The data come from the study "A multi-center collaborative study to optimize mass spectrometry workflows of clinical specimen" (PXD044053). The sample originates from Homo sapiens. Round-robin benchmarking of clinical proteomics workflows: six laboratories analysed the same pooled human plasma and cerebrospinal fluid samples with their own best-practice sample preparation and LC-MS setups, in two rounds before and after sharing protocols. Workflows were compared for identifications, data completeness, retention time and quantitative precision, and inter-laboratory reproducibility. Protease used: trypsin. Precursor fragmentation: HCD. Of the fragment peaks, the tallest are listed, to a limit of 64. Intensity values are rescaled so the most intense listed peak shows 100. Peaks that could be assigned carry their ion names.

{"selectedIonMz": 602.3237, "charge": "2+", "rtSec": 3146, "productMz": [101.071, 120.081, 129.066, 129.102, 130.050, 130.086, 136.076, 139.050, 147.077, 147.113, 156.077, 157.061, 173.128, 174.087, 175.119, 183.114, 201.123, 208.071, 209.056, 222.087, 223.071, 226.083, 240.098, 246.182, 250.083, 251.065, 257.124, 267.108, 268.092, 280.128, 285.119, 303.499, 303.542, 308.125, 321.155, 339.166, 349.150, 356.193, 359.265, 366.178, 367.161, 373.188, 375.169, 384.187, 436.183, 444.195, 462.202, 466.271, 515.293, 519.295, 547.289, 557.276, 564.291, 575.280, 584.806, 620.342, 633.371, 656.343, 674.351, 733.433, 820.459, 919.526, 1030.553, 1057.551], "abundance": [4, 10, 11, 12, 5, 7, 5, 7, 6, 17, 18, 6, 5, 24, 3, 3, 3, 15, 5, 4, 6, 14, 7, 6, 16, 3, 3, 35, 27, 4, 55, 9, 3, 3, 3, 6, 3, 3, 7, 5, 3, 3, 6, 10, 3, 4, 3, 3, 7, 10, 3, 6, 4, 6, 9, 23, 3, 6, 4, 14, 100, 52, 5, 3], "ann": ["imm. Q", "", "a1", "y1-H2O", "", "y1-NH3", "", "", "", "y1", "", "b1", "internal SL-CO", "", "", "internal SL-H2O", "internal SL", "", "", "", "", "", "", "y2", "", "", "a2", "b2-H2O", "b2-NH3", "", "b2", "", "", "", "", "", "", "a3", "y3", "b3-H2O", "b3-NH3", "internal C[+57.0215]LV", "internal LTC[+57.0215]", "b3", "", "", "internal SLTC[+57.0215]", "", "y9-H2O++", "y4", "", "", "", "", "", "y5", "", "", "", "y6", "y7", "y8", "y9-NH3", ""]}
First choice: [+42.0106]-NQVSLTC[+57.0215]LVK
Match probability: 0.65
Neutral mass: 1202.633 Da